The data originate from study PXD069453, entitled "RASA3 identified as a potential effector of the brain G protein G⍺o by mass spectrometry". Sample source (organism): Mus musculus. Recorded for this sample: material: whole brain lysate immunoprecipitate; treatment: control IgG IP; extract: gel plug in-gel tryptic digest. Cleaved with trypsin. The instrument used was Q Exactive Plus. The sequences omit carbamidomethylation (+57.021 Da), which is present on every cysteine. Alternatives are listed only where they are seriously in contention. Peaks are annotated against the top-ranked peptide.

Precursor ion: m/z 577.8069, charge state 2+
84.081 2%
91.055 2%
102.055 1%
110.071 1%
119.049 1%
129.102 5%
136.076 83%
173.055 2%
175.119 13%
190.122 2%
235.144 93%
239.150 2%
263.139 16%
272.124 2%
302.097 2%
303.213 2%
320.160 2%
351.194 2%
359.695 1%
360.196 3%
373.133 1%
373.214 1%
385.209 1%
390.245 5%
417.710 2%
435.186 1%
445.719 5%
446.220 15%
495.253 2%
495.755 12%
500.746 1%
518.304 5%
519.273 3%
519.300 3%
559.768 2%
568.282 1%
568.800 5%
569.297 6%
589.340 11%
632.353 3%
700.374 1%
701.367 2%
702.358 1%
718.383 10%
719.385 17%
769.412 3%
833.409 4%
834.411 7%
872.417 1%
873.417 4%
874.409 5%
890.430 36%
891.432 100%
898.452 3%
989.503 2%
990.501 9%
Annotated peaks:
y(1) +R	175.119
y(4) +ACL	519.273
y(5) +I	632.353
y(6) +H	769.412
y(6)++	385.209
y(7) +E	898.452
b(2)-H2O	239.150
precursor-H2O++	568.800
precursor-NH3++	569.297
imm. K-NH3	84.081
imm. E	102.055
imm. H	110.071
Leading candidate: QKEHIACLR
Probability: 90%
PTMs: only the fixed ones
Formula: C48H83N17O14S
Theoretical neutral mass: 1153.6026 Da
Protein's organism: Mus musculus
Precursor neutral mass: 1153.599 Da